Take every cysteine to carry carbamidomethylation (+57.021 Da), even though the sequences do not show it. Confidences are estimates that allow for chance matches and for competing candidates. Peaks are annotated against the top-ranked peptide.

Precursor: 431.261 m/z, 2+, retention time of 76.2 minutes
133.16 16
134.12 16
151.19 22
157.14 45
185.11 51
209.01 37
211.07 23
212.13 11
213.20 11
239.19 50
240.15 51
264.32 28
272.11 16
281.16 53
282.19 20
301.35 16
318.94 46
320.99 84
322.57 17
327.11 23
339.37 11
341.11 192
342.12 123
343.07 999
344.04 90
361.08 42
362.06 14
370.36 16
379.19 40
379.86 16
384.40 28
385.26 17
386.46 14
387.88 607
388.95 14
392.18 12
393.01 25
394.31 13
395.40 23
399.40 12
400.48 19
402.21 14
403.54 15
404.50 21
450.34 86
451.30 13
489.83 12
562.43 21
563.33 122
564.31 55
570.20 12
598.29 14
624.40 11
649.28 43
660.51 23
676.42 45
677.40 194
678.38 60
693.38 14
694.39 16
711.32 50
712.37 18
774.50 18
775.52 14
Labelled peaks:
y1	151.19
y2	264.32
y3	450.34
y4	563.33
y5	677.40
y6++	387.88
b2	185.11
b6	711.32
y5-NH3	660.51
b3-H2O	281.16
a2	157.14
y3 isotope	451.30
y4 isotope	564.31
y5 isotope	678.38
b6 isotope	712.37
Proposed sequence: SPNLWLK(+4)
Estimated probability: 99%
Calculated monoisotopic mass: 860.5058 Da | Organism: Homo sapiens | Order not fixed by the main ion series: none

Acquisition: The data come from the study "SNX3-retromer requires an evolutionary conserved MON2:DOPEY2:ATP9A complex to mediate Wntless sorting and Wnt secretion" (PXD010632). Species sampled: Homo sapiens. The sample: strain: RPE-1; material: cell lysate; extract: GFP nanotrap immunoprecipitation; silac channels: GFP (light), GFP-SNX3 (medium), GFP-SNX12 (heavy). The protease used was trypsin. Acquired on LTQ Orbitrap Velos with CID. Fragment masses are of low resolution, good to about 0.5 m/z.